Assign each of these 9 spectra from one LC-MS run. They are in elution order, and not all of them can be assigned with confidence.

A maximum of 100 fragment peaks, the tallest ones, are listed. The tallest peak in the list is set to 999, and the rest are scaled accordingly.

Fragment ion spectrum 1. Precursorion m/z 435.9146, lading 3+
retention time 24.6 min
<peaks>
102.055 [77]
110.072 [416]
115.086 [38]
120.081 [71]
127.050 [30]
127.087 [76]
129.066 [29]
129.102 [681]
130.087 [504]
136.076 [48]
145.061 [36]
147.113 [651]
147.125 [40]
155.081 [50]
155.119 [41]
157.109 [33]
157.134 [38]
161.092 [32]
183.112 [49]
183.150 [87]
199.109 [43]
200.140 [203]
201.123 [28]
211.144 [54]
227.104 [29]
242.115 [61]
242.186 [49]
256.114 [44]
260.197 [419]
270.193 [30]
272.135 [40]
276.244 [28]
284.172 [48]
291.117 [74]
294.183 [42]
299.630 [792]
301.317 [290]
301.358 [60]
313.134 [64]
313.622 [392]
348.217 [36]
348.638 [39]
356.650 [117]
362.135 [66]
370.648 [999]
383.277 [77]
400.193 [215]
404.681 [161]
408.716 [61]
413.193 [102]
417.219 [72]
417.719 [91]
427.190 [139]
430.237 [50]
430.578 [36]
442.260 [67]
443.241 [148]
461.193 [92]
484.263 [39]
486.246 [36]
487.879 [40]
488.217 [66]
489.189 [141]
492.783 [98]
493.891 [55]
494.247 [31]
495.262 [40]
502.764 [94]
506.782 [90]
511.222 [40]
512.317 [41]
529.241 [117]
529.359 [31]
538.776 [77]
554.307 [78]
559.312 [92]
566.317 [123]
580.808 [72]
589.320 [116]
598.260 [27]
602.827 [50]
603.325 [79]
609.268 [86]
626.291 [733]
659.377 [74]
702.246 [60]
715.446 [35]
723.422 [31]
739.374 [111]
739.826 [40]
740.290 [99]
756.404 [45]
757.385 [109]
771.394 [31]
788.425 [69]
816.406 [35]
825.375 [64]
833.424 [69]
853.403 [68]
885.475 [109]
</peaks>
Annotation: y(1) +K (147.113), y(2) +F (294.183), b(2) +RL (270.193), b(3) +I (383.277), b(4) +E (512.317), b(7)++ +QSR (442.260), b(8)++ +E (506.782), y(1)-H2O (129.102), y(1)-NH3 (130.087), y(9)-H2O++ (566.317), b(2)-NH3++ (127.087), precursor-NH3+++ (430.237), imm(E) (102.055), imm(F) (120.081)
Possible peptides:
- RLIEQSREFK (confidence 75%)
- something else (confidence 25%)
Probably co-isolated: DRNCHNLPEGRADLK/4 at m/z 435.22, with y(2) (260.197), b(2) (272.135), b(4) (489.189), b(6) (740.290), y(7) (788.425), y(8) (885.475)

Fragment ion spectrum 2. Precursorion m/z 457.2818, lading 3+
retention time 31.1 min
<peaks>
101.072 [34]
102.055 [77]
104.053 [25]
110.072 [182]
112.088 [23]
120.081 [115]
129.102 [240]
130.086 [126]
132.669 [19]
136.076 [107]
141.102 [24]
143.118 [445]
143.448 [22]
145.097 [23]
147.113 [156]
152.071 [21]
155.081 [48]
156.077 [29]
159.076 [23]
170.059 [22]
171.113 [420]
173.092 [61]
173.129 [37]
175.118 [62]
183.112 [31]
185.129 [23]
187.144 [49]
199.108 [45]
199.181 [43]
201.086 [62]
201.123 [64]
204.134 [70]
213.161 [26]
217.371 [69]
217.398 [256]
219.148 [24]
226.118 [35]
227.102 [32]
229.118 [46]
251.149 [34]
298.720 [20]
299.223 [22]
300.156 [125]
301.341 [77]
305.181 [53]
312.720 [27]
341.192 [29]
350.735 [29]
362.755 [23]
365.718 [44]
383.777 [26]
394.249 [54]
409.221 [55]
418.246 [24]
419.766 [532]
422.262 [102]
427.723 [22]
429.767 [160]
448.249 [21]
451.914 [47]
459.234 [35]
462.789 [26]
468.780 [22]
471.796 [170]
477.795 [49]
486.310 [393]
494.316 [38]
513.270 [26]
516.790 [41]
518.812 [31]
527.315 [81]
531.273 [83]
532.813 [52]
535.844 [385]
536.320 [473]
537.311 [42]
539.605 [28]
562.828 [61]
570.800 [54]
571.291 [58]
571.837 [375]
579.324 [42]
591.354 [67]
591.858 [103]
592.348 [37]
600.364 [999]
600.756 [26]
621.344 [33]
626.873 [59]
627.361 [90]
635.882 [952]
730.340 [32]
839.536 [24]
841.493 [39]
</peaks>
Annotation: y(1) +K (147.113), y(6)++ (350.735), y(7)++ +S (394.249), y(8)++ +A (429.767), y(9)++ +L (486.310), y(10)++ +V (535.844), y(11)++ +E (600.364), y(12)++ +A (635.882), b(2) +VA (171.113), b(3) +E (300.156), y(1)-H2O (129.102), y(1)-NH3 (130.086), y(8)-NH3 (841.493), y(9)-NH3++ (477.795), y(11)-H2O++ (591.354), y(11)-NH3++ (591.858), y(12)-H2O++ (626.873), a(2) (143.118), internal-AS (159.076), internal-AE-CO (173.092), internal-LA (185.129), internal-AE (201.086), internal-EV-CO (201.123), internal-VL (213.161), internal-EV (229.118), imm(E) (102.055), imm(R-NH3) (112.088)
Possible peptides:
- VAEVLASGRAIRK (confidence 98%)
Mods: none
Precursor mass error: +2.5 ppm
Backbone bonds with an ion: 8 of 12
From protein: Apoptosis-inducing factor 3 (Aifm3, Q3TY86)
Order not shown by the fragments: G8-R12

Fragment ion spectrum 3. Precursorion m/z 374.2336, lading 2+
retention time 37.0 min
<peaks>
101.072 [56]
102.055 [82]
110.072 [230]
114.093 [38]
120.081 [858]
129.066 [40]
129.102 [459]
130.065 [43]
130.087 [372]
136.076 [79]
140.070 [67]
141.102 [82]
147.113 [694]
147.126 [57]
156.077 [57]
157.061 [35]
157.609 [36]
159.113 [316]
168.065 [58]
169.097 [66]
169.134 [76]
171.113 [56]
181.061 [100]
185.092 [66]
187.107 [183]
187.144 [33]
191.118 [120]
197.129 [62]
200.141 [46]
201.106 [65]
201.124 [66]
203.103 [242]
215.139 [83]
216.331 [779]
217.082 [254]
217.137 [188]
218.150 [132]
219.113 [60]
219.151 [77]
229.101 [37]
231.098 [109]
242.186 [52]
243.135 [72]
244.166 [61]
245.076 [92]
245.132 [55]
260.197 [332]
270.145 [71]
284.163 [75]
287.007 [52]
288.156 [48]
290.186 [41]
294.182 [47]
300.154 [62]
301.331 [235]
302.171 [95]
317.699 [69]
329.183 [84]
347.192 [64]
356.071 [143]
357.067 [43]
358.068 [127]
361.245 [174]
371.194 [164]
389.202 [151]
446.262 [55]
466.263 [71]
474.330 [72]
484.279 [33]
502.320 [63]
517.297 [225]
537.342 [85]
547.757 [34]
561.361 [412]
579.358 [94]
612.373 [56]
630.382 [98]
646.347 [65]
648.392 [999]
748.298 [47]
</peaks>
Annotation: y(1) +K (147.113), y(2) +L (260.197), y(3) +T (361.245), y(4) +L (474.330), y(5) +S (561.361), y(6) +S (648.392), b(2) +VS (187.107), y(1)-H2O (129.102), y(1)-NH3 (130.087), y(2)-H2O (242.186), y(6)-H2O (630.382), b(2)-H2O (169.097), a(2) (159.113), internal-SSL-H2O (270.145), internal-SLT-H2O (284.163), internal-SSL (288.156), internal-SLT (302.171), internal-SSLT (389.202)
Possible peptides:
- VSSLTLK (confidence 98%)
Mods: none
Precursor mass error: -1.5 ppm
Backbone bonds with an ion: 6 of 6
From protein: Neural cell adhesion molecule 1 (Ncam1, P13595)
Order not shown by the fragments: none

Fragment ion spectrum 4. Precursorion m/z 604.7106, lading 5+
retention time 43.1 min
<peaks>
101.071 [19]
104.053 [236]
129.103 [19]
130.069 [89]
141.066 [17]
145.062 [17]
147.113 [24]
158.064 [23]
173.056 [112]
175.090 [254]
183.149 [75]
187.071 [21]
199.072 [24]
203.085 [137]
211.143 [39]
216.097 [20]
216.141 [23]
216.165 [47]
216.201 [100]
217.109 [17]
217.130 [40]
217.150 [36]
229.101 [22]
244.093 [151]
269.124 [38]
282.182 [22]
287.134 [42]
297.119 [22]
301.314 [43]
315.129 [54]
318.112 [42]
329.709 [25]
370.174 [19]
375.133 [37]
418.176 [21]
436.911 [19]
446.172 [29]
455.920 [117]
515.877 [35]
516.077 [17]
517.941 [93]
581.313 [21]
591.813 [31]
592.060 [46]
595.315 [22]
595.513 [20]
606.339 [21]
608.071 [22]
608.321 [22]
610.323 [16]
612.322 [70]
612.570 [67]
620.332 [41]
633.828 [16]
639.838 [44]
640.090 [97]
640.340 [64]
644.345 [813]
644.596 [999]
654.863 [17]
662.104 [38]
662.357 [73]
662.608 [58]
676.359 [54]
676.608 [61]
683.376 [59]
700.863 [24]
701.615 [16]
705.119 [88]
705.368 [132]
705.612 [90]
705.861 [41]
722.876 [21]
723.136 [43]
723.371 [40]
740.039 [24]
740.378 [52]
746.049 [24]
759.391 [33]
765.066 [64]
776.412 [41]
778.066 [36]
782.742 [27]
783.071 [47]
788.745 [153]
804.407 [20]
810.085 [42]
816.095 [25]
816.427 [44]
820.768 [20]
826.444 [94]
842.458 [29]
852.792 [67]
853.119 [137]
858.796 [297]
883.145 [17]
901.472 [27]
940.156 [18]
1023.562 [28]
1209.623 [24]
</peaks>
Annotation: none
Possible peptides: none found

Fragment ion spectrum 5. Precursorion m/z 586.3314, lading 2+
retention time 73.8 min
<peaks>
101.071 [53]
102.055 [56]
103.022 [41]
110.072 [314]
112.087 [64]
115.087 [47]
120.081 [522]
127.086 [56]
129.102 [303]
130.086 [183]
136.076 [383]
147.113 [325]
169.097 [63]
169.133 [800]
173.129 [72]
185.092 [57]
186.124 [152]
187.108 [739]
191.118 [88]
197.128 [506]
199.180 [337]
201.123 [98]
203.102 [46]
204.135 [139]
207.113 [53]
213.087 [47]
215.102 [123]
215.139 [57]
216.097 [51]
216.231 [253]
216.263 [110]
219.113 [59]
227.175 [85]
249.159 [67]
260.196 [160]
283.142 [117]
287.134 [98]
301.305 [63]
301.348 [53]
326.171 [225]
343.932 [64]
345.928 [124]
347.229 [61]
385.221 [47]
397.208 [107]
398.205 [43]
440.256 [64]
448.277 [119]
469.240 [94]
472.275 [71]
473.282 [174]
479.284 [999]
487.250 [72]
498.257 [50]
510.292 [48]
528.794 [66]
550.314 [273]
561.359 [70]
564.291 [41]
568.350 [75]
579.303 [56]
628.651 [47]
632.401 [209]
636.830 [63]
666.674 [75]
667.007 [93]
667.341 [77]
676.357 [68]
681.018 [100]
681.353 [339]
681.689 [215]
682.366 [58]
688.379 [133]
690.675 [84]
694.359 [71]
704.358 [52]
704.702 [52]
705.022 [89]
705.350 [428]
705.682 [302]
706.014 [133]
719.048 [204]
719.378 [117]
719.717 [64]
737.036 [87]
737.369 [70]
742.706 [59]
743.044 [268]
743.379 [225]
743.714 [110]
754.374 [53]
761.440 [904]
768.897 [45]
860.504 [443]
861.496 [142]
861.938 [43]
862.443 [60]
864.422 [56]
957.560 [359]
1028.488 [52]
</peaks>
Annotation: y(1) +K (147.113), y(3) +TV (347.229), y(4) +T (448.277), y(5) +L (561.359), y(6) +A (632.401), y(7) +E (761.440), y(8) +V (860.504), y(9) +P (957.560), y(9)++ (479.284), b(2) +DV (215.102), y(1)-H2O (129.102), y(1)-NH3 (130.086), a(2) (187.108), internal-PVE (326.171), internal-PVEA (397.208), internal-PVEAL (510.292), imm(E) (102.055)
Possible peptides:
- DVPVEALTTVK (confidence 90%)
Mods: none
Precursor mass error: -1.2 ppm
Backbone bonds with an ion: 8 of 10
Order not shown by the fragments: D1-V2, T9-V10

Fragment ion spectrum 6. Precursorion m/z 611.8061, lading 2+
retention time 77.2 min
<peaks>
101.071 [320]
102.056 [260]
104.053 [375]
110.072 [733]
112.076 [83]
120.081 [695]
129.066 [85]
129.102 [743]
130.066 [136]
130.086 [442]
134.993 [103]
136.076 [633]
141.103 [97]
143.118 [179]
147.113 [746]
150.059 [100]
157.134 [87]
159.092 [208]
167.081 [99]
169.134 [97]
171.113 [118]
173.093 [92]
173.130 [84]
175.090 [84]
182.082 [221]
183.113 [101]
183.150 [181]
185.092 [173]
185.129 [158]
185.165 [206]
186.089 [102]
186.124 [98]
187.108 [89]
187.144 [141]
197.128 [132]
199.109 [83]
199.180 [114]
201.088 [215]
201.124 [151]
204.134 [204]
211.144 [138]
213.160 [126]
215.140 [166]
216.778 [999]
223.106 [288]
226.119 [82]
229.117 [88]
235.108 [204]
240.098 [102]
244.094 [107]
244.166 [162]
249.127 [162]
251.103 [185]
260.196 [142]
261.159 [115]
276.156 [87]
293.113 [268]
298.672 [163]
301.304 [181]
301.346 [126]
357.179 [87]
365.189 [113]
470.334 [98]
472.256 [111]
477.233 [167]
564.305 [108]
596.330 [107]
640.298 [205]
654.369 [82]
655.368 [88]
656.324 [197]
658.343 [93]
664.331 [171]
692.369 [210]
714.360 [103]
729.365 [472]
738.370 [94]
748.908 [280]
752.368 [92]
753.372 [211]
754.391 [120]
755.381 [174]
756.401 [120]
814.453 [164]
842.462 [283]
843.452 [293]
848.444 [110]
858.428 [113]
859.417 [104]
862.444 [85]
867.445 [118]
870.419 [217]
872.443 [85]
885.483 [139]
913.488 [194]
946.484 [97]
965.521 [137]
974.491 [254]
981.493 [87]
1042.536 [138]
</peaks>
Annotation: none
Possible peptides: no confident match

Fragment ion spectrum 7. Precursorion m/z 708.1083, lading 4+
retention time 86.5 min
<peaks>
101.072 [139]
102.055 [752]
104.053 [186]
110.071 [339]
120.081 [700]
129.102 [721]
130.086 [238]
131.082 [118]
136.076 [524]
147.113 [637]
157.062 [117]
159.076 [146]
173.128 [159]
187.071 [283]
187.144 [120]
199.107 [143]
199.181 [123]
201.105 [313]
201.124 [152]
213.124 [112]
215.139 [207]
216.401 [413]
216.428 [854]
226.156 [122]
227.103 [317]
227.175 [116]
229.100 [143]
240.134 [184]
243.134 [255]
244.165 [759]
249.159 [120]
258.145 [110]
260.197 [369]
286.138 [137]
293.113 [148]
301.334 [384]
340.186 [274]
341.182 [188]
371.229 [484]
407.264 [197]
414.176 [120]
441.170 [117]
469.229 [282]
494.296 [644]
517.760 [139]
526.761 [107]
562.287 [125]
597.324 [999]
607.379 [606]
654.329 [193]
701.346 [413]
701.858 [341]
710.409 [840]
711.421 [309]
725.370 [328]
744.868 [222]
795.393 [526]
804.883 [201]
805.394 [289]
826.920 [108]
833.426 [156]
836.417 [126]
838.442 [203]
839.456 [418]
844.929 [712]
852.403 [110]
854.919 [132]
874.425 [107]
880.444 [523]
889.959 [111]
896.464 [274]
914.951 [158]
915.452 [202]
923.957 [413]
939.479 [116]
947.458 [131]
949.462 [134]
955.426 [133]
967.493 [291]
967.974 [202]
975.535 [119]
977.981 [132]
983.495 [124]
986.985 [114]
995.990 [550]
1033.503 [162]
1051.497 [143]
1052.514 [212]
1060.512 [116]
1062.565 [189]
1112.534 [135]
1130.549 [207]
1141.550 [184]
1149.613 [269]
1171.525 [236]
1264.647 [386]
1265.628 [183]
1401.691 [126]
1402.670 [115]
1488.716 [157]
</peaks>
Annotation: none
Possible peptides: not identified

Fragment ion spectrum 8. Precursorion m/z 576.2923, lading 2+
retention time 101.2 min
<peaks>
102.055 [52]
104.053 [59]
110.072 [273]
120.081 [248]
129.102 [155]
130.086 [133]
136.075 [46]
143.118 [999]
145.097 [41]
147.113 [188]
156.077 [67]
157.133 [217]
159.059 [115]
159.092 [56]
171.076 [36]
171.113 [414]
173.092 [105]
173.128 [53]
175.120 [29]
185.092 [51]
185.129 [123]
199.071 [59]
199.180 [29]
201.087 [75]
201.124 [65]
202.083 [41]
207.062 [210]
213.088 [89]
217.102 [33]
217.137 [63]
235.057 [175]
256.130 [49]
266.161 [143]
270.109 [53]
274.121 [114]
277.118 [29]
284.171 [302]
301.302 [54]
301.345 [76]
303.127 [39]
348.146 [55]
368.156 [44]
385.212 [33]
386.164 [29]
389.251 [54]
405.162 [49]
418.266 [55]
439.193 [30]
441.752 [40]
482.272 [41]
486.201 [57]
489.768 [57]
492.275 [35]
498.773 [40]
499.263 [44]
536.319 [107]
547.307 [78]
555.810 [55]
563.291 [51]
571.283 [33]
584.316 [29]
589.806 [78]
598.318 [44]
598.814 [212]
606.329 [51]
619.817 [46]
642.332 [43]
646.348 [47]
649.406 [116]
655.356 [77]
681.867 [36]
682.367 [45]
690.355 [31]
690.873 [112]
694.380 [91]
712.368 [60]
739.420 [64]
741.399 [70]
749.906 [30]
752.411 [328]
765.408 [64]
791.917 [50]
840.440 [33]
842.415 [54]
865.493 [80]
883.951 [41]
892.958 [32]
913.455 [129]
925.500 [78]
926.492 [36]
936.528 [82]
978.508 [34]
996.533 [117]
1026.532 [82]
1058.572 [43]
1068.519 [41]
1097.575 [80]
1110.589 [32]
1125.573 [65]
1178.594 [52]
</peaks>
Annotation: none
Possible peptides: no peptide assigned
A peptide near this m/z would explain some peaks: ESALCLFTLR/2 at m/z 576.81, with y(1) (175.120), y(3) (389.251), y(4) (536.319), y(5) (649.406), y(6) (752.411), y(7) (865.493), y(8) (936.528)

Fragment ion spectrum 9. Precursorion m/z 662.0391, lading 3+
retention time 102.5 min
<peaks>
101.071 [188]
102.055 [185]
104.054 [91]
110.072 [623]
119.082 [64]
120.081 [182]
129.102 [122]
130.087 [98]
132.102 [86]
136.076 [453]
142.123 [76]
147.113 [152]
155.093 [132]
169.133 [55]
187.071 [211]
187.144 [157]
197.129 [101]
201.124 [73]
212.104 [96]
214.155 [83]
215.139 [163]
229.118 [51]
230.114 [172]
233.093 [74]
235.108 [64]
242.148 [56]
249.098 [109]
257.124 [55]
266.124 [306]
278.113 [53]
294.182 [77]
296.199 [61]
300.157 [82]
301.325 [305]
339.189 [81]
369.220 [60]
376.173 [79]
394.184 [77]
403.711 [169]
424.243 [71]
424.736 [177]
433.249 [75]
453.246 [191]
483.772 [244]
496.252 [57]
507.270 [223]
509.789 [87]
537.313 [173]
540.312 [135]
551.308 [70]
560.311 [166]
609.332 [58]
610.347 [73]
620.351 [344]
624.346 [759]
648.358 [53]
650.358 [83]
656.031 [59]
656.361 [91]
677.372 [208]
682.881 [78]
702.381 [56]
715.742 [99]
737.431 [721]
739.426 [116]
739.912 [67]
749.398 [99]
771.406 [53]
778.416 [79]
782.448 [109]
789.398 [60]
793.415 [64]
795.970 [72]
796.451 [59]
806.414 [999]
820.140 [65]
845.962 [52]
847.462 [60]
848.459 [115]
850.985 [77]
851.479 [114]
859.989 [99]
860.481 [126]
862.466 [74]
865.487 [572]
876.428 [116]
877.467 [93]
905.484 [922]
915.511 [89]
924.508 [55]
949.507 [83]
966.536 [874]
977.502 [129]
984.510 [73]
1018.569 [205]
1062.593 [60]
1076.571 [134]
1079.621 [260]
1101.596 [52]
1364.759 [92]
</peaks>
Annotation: none
Possible peptides: none found

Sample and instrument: organism=Mus musculus. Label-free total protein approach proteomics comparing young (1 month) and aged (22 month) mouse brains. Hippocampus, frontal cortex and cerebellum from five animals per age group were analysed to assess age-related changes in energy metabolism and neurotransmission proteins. Brain regions lysed in SDS; MED FASP digestion with LysC then trypsin without cysteine alkylation; LC-MS/MS on Q Exactive HF; MaxQuant analysis with total protein approach quantification. Recorded for this sample: strain: C57BL/10J; extract: SDS lysate, MED FASP LysC and trypsin digest. Protease for the digest: trypsin. The mass spectrometer used was Q Exactive HF, with HCD as the fragmentation method.